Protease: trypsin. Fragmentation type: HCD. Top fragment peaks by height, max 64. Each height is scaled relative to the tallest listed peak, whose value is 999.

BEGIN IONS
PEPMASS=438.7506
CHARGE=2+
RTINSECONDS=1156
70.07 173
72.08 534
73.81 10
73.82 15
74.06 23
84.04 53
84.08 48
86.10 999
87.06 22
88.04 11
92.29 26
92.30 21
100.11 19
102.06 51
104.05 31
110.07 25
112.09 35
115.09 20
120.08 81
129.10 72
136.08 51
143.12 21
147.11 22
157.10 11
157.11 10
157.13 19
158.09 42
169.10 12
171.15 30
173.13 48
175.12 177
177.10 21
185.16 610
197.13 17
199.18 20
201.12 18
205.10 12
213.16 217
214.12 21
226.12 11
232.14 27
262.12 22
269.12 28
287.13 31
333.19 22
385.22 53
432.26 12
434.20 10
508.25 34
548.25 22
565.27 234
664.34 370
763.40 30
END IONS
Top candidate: LVVGGFER
Certainty: confident
Modifications: none; Formula: C40H65N11O11; Monoisotopic mass: 875.4865 Da; Precursor error: +0.2 ppm; Share of listed intensity explained: 81%; Bonds covered: 5 of 7; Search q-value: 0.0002; Order not fixed by the main ion series: G5-E7
Assigned peaks:
175.12,y1 +R
508.25,y4 +GFE
565.27,y5 +G
664.34,y6 +V
763.40,y7 +V
213.16,b2 +LV
157.11,y1-H2O
158.09,y1-NH3
287.13,y2-NH3
434.20,y3-NH3
548.25,y5-NH3
185.16,a2
129.10,internal VG-CO
157.10,internal VG
177.10,internal GF-CO
205.10,internal GF
214.12,internal VGG
262.12,internal GGF
72.08,immonium V
84.04,immonium E-H2O
86.10,immonium L/I
102.06,immonium E
112.09,immonium R-NH3
120.08,immonium F